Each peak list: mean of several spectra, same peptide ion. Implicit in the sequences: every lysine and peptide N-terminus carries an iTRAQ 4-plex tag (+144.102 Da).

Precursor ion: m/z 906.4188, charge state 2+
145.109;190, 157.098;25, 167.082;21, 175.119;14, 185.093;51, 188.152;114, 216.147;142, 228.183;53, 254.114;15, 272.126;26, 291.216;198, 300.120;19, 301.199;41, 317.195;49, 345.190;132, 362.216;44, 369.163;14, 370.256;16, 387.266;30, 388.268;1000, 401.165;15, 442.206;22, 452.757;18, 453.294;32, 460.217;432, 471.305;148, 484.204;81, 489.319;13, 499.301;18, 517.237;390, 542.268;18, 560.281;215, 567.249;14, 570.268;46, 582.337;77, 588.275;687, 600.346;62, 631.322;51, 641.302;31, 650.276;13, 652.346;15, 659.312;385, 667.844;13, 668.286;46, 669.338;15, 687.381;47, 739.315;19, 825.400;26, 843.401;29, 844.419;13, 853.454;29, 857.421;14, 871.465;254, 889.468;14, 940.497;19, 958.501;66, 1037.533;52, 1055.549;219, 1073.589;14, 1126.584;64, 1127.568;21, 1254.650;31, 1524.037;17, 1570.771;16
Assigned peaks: y1 at 291.22; y2 at 388.27; b1 at 216.15; b2 at 345.19; b3 at 460.22; b4 at 517.24; b5 at 588.28; b6 at 659.31; b8 at 843.40; y2-18 at 370.26; y3-98 at 471.31; y4-98 at 600.35; y5-98 at 687.38; y7-98 at 871.47; y8-98 at 958.50; y9-98 at 1055.55; y10-98 at 1126.58; y12-98 at 1254.65; b3-18 at 442.21; b5-18 at 570.27; b6-18 at 641.30; a1 at 188.15; a2 at 317.20; a5 at 560.28; a6 at 631.32; int(PS-28) at 157.10; int(PS-18) at 167.08; int(PS) at 185.09; int(SPS-18) at 254.11; int(SPS) at 272.13; int(PSSE) at 401.17; intact tag at 145.11
Proposed sequence: AEDGAAPSPSSET[Phospho]PK [60%]; AEDGAAPSPSS[Phospho]ETPK [30%]; AEDGAAPSPS[Phospho]SETPK [5%]
Protein: Myristoylated alanine-rich C-kinase substrate (Marcks, P26645); Location: 131-145; Protein's organism: Mus musculus

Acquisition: The sample was taken from Mus musculus. Which fragmentation method? HCD.